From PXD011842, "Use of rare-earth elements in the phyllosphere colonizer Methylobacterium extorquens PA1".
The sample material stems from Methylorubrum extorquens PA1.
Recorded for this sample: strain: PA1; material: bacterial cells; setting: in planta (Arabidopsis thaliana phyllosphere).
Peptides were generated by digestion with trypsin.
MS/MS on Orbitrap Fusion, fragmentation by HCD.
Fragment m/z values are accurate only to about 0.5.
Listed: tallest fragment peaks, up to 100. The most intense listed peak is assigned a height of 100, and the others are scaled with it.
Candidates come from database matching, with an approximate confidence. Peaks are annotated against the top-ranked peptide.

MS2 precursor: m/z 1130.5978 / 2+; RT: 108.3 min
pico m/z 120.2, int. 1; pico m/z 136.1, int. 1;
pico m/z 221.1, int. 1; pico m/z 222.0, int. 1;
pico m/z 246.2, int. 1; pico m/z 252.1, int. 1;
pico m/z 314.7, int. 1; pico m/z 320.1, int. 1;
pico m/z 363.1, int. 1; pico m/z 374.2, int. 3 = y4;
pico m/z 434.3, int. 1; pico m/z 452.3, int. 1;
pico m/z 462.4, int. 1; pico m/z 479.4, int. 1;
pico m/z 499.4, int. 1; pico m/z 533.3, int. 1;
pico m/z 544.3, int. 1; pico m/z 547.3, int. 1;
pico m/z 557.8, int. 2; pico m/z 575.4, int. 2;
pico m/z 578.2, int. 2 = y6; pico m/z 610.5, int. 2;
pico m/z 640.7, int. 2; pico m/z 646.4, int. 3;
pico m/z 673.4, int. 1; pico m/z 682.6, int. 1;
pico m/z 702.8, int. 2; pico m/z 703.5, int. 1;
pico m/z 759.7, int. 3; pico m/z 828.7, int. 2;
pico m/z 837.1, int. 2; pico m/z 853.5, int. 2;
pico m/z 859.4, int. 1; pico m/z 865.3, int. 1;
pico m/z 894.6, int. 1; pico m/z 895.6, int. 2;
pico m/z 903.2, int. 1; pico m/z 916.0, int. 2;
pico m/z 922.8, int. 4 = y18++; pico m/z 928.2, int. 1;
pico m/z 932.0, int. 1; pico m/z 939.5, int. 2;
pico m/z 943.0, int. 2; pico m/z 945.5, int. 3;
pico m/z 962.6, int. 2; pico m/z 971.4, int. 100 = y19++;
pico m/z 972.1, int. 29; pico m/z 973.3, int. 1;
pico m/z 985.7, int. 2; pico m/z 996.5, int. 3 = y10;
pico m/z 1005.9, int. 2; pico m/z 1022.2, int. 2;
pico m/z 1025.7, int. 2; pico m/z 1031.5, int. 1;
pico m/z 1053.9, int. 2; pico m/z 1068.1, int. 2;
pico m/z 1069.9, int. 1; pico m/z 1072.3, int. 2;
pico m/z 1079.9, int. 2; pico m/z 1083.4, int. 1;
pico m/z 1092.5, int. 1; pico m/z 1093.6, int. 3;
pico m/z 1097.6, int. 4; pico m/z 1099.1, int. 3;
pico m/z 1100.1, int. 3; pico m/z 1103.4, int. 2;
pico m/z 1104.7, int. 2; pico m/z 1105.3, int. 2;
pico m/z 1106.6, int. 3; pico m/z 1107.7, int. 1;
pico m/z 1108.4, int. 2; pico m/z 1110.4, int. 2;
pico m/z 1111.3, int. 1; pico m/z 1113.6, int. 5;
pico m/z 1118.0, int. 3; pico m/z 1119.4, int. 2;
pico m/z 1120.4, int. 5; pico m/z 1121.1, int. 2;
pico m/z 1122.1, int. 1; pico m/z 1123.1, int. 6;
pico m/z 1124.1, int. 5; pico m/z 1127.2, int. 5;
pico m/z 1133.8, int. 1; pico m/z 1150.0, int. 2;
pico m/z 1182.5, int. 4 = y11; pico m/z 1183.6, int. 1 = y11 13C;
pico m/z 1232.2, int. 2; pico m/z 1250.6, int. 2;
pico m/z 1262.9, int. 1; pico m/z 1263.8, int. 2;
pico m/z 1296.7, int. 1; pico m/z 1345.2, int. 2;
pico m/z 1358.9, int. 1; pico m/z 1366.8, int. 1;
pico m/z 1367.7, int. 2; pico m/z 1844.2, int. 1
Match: YGVPPGPLLAIWGMETGFGAVK
Estimated probability: 90%
Modifications: none | Formula: C108H162N24O27S | Calculated mass: 2259.1762 Da | Precursor error: +2.1 ppm | Backbone bonds with an ion: 6 of 21